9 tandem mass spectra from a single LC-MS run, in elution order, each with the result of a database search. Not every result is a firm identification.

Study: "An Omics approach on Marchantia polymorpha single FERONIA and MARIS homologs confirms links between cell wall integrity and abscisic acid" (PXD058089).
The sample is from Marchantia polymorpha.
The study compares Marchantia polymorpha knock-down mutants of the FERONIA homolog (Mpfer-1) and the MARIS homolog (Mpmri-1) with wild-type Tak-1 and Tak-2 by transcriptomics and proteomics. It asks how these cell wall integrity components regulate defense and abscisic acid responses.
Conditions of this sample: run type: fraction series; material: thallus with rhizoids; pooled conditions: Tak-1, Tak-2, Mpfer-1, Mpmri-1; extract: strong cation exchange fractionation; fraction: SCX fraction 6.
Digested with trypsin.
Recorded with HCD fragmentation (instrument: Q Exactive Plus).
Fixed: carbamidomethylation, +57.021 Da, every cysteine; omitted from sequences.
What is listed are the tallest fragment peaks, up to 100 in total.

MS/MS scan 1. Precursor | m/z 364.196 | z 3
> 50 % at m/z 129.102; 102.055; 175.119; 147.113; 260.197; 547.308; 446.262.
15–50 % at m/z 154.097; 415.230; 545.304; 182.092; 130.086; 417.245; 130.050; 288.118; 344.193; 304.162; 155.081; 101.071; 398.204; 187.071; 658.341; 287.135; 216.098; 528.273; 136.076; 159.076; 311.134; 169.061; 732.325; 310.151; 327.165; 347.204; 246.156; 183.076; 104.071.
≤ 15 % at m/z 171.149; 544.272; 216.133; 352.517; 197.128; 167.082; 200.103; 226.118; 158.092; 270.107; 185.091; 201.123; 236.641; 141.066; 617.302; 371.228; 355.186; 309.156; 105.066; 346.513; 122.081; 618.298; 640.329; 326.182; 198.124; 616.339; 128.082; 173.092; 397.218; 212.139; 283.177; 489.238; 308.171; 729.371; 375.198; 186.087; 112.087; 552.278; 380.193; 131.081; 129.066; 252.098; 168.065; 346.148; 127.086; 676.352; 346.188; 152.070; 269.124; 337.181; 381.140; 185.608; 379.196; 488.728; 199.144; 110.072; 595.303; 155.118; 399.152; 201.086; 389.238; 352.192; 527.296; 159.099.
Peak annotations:
y1 +K 147.113
y2 +I 260.197
y3 +E 389.238
y4 +G 446.262
y5 +T 547.308
y6 +E 676.352
b2 +KS 216.133
b3 +Q 344.193
b4 +A 415.230
b5 +E 544.272
y1-H2O 129.102
y1-NH3 130.086
y3-H2O 371.228
y6-H2O 658.341
y7-H2O 729.371
b2-H2O 198.124
b3-H2O 326.182
b3-NH3 327.165
b4-H2O 397.218
b4-NH3 398.204
internal-SQA-H2O 269.124
internal-ETG-H2O 270.107
internal-SQA 287.135
internal-ETG 288.118
immonium Q 101.071
immonium E 102.055
Possible identities:
- KSQAETGEIK, 0.99
Matched intensity: 44% | Order not fixed by the main ion series: K1-S2

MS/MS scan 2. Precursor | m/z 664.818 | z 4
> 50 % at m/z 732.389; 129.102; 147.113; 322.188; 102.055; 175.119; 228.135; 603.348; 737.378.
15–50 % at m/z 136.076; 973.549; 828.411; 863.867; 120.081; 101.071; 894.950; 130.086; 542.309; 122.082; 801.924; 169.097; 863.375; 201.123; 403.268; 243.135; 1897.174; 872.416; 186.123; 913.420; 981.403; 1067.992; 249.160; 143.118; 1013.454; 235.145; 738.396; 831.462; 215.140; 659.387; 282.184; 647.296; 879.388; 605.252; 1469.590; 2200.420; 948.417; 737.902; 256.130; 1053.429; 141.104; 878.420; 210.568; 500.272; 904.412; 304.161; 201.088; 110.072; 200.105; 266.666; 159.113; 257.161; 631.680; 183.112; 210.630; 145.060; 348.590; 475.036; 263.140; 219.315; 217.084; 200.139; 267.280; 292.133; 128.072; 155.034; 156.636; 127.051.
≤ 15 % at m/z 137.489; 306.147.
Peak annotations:
y1 +K 147.113
y4 +AGK 403.268
y6 +AE 603.348
y7 +E 732.389
y8 +V 831.462
y15^2 801.924
y17^2 +GE 894.950
y24^3 828.411
b11 1053.429
b15 1469.590
b17^2 +KQ 863.375
y1-H2O 129.102
y1-NH3 130.086
a2 145.060
internal-AGK 257.161
immonium Q 101.071
immonium E 102.055
immonium H 110.072
Possible identities:
- DGSNGHVAEGEESAEKQVVEAEAGKK at M+1, 0.90
Matched intensity: 32% | Order not fixed by the main ion series: D1-G2, S3-E9, G10-E11, E12-E15, K16-Q17, A21-E22, A23-K25

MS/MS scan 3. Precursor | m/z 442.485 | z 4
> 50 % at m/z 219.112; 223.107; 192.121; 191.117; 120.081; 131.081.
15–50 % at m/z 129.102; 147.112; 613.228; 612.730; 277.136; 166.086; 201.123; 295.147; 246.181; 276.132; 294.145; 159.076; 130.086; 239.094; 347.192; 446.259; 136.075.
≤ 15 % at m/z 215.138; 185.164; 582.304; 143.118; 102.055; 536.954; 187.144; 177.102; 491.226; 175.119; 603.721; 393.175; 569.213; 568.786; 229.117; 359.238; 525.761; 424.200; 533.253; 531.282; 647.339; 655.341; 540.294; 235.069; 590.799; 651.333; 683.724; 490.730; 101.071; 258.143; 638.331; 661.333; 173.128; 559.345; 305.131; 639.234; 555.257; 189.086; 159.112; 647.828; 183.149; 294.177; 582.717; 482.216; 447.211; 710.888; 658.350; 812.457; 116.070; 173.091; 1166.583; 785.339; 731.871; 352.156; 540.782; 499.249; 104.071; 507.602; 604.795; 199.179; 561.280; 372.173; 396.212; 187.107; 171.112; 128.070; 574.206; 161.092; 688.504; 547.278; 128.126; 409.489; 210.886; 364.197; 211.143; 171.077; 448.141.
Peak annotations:
y1 +K 147.112
y3 +AE 347.192
y4 +V 446.259
y5 +L 559.345
y13^2 710.888
y15^3 +ST 536.954
b2 +SA 159.076
b11^2 555.257
b12^2 +V 604.795
b13^2 +L 661.333
y1-H2O 129.102
y1-NH3 130.086
y2-H2O 258.143
a2 131.081
immonium E 102.055
Possible identities:
- SASTEIVGKPTVLVAEK and a calcium ion in place of two protons (+37.947 Da), position not fixed by the fragments, 0.40
- another sequence or form, 0.60

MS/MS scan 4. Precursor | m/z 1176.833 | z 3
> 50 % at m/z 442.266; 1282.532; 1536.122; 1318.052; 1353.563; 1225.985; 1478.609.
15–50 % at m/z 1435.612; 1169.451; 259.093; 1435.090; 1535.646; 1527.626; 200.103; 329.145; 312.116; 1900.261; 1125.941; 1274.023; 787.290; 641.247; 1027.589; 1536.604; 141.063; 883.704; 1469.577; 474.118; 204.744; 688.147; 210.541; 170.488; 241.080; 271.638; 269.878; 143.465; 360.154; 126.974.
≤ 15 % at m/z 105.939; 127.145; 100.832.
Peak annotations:
y4 442.266
y19^2 1125.941
y20^2 +S 1169.451
y21^2 +L 1225.985
y22^2 +L 1282.532
y23^2 +A 1318.052
y24^2 +A 1353.563
y25^2 +Y 1435.090
y26^2 +S 1478.609
y27^2 +N 1535.646
b2 +EE 259.093
b22^2 1274.023
b2-H2O 241.080
b3-H2O 312.116
b6-H2O 641.247
Possible identities:
- EEAQNSYAALLSDQHEEEDEEEEEGSHPPTK at M+1, 0.90
Matched intensity: 54% | Order not fixed by the main ion series: A3-Q4, D13-E22, E23-H27, P28-K31

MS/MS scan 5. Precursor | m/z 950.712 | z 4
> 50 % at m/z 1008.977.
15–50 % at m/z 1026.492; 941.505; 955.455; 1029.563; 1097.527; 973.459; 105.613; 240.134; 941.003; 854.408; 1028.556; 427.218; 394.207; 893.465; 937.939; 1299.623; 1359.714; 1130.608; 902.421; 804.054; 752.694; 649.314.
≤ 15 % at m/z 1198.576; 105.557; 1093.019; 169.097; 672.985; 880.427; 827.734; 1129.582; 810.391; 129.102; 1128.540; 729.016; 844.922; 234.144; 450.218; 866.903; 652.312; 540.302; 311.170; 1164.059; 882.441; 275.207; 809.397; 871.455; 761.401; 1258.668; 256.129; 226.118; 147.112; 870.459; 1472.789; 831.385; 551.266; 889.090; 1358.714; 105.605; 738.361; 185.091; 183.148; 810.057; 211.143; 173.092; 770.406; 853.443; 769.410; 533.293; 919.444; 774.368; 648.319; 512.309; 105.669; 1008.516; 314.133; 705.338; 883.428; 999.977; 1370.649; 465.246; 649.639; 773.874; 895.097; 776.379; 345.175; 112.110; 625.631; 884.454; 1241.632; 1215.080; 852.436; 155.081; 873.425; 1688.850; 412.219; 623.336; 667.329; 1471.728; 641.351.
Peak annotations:
y1 +K 147.112
y2 +S 234.144
y4 +SE 450.218
y5 +T 551.266
y6 +T 652.312
y8 +TT 854.408
y9 +T 955.455
y10 +A 1026.492
y11 +A 1097.527
y12 +T 1198.576
y13 +T 1299.623
y14 +A 1370.649
b16^2 831.385
b17^2 +A 866.903
b18^2 +A 902.421
b19^2 +A 937.939
b19^3 625.631
b20^2 +A 973.459
b20^3 649.314
b21^2 +A 1008.977
b21^3 672.985
b22^3 +P 705.338
b23^2 +A 1093.019
b23^3 729.016
b24^2 +A 1128.540
b24^3 752.694
b25^2 +A 1164.059
b25^3 776.379
b26^3 +T 810.057
y1-H2O 129.102
y3-H2O 345.175
y3-H2O^2 173.092
y19-H2O^2 882.441
b21-H2O^2 999.977
internal-AP 169.097
internal-AAP 240.134
internal-AAAP 311.170
internal-PAAAT 412.219
b26^3 iso1 810.391
Possible identities:
- AGEPFGGEEKKEETTAAAAAAPAAATATTAATTTTTSESK at M+2, 0.99
Matched intensity: 50% | Order not fixed by the main ion series: A1-A16, S37-E38

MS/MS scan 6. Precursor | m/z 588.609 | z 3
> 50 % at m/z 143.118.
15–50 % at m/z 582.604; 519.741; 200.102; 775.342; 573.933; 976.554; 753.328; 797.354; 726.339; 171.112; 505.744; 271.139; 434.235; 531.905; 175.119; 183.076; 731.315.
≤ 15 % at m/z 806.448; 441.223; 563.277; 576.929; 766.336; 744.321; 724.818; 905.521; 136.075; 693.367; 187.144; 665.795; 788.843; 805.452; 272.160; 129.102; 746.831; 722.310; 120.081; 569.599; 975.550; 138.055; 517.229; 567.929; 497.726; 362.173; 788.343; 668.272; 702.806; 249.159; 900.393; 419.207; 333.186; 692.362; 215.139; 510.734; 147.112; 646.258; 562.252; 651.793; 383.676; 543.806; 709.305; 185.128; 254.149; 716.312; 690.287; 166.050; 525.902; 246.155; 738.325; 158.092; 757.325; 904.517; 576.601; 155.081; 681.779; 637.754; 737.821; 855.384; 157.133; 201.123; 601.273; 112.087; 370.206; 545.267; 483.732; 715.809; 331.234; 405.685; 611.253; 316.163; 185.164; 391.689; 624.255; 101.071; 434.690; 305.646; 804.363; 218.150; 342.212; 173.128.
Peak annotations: none made
Possible identities: no peptide assigned

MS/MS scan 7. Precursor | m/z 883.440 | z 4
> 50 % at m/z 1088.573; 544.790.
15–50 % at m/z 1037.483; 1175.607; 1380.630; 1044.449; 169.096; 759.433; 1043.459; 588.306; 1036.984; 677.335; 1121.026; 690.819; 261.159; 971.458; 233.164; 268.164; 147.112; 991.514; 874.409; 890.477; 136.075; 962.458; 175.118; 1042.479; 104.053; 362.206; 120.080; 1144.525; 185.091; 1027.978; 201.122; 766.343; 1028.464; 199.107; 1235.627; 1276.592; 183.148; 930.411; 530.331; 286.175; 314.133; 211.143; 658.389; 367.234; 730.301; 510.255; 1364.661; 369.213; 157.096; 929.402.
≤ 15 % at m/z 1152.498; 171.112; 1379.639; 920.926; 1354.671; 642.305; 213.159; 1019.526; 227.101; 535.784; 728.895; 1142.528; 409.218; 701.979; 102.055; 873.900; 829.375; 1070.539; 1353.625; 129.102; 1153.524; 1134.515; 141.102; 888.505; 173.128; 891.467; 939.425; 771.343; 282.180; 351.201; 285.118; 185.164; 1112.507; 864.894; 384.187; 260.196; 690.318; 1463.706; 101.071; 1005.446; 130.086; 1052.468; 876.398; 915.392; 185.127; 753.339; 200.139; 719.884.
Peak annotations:
y1 +K 147.112
y2 +L 260.196
y5 +GNV 530.331
y6 +Q 658.389
y7 +T 759.433
y8 +M 890.477
y9 +T 991.514
y10 +P 1088.573
y10^2 544.790
y11 +S 1175.607
y11^2 588.306
y14^2 +PAL 728.895
b2 +SP 185.091
b3 +E 314.133
b5 +PV 510.255
b8 +SSS 771.343
b18^2 920.926
b19^2 +T 971.458
b20^2 +M 1036.984
b22^2 +PA 1121.026
y1-H2O 129.102
y1-NH3 130.086
y10-H2O^2 535.784
y14-H2O^2 719.884
b8-H2O 753.339
b19-H2O^2 962.458
b20-H2O^2 1027.978
b20-NH3^2 1028.464
b22-NH3^2 1112.507
a2 157.096
internal-PAL 282.180
internal-PALS 369.213
immonium Q 101.071
immonium E 102.055
immonium M 104.053
b20^2 iso1 1037.483
Possible identities:
- SPEPVSSSPAPDVPHENITMPALSPTMTQGNVLK at M+2, 0.98
Matched intensity: 44% | Order not fixed by the main ion series: S1-P2, P4-V5, P9-I18, P21-A22, G30-V32

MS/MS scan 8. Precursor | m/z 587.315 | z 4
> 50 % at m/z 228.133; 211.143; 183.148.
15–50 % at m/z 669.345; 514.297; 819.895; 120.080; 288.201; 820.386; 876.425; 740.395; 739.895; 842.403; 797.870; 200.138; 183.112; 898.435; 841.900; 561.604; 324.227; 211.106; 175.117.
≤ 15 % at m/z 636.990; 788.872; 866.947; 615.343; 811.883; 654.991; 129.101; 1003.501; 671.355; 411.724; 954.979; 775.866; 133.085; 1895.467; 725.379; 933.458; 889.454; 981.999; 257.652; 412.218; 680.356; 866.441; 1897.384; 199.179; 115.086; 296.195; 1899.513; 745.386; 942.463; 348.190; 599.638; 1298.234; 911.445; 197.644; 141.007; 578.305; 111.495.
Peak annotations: none made
Possible identities: none found

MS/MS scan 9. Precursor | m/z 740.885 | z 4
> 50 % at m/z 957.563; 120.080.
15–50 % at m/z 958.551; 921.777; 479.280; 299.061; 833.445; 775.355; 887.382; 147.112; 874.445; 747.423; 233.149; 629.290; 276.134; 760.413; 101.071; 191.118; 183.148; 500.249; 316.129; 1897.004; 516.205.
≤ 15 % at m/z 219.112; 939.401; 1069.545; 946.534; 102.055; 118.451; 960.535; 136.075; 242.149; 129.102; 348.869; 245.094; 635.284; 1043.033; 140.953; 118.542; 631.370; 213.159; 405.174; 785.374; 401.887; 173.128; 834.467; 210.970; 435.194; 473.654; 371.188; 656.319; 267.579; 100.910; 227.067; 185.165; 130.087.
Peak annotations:
y1 +K 147.112
y7 747.423
y9 +PI 957.563
y9^2 479.280
y20^2 1043.033
b2 +AF 219.112
b4 +AD 405.174
b8 775.355
b9 +V 874.445
y1-H2O 129.102
y1-NH3 130.087
a2 191.118
internal-PM(ox)A 316.129
internal-ADAL 371.188
internal-PM(ox)ALA 500.249
internal-PM(ox)ALAE 629.290
immonium Q 101.071
immonium E 102.055
immonium F 120.080
Possible identities:
- AFADALDAVPM(ox)ALAENSGLQPIDTLTAVK at M+2, 0.85
- another sequence or form, 0.15
Matched intensity: 44% | Order not fixed by the main ion series: A1-F2, A3-D4, A5-A8, P10-Q20, P21-I22, D23-V28